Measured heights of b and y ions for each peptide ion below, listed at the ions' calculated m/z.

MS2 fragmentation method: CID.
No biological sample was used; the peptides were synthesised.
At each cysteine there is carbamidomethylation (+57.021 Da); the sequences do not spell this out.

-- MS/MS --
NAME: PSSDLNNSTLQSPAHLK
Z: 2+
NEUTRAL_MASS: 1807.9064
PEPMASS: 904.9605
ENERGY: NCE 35
260.197 : 4.2 "y2"
272.124 : 1.4 "b3"
387.151 : 25.3 "b4"
397.256 : 15.5 "y3"
468.293 : 5.6 "y4"
500.235 : 11.3 "b5"
541.304 : 2.8 "y10²⁺"
565.346 : 63.4 "y5"
598.325 : 5.6 "y11²⁺"
614.278 : 21.1 "b6"
652.378 : 100.0 "y6"
655.347 : 4.2 "y12²⁺"
711.889 : 42.3 "y13²⁺"
728.321 : 14.1 "b7"
769.402 : 8.5 "y14²⁺"
775.366 : 39.4 "b15²⁺"
780.436 : 40.8 "y7"
812.918 : 47.9 "y15²⁺"
815.353 : 14.1 "b8"
831.908 : 54.9 "b16²⁺"
856.434 : 25.3 "y16²⁺"
893.520 : 35.2 "y8"
916.401 : 2.8 "b9"
994.568 : 47.9 "y9"
1029.485 : 9.9 "b10"
1081.600 : 54.9 "y10"
1157.543 : 23.9 "b11"
1195.643 : 40.8 "y11"
1244.575 : 15.5 "b12"
1309.686 : 52.1 "y12"
1341.628 : 2.8 "b13"
1412.665 : 7.0 "b14"
1422.770 : 25.3 "y13"
1537.797 : 2.8 "y14"
1549.724 : 7.0 "b15"
1662.808 : 2.8 "b16"

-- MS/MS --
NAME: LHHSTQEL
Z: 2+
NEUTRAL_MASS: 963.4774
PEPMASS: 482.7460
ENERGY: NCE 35
251.150 : 6.0 "b2"
261.145 : 3.0 "y2"
352.677 : 6.0 "b6²⁺"
388.209 : 3.0 "b3"
389.203 : 6.0 "y3"
417.199 : 100.0 "b7²⁺"
426.204 : 14.0 "y7²⁺"
475.241 : 2.0 "b4"
576.289 : 3.0 "b5"
577.283 : 2.0 "y5"
704.347 : 16.0 "b6"
714.342 : 6.0 "y6"
833.390 : 4.0 "b7"

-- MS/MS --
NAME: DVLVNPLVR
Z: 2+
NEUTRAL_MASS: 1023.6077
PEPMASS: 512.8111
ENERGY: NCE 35
175.119 : 3.0 "y1"
215.103 : 29.0 "b2"
274.187 : 4.0 "y2"
299.687 : 3.0 "y5²⁺"
328.187 : 49.0 "b3"
349.221 : 1.0 "y6²⁺"
405.763 : 70.0 "y7²⁺"
427.255 : 51.0 "b4"
455.298 : 3.0 "y8²⁺"
484.324 : 34.0 "y4"
541.298 : 11.0 "b5"
598.367 : 100.0 "y5"
697.436 : 70.0 "y6"
751.435 : 3.0 "b7"
810.520 : 63.0 "y7"
850.503 : 6.0 "b8"